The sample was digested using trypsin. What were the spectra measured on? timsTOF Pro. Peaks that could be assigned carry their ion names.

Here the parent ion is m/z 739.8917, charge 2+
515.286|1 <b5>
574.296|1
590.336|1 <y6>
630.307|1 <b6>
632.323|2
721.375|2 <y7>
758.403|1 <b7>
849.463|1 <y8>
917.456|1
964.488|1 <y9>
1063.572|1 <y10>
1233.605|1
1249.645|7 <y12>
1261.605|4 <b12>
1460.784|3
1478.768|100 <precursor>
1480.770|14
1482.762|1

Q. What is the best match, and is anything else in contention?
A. TKADVDKMGMALAK 99%

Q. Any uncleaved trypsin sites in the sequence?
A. Total missed: 2 (after K2 and K7).

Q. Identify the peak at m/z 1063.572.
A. For m/z 1063.572, the assignment is y10: the last 10 residues (VDKMGMALAK), charge 1+.

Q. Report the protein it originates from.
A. Elongation factor G (fusA, A0A1M5L9A9), residues 435 to 448.

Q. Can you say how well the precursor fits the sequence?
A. With a calculated m/z of 739.8889, the error comes to +3.8 ppm.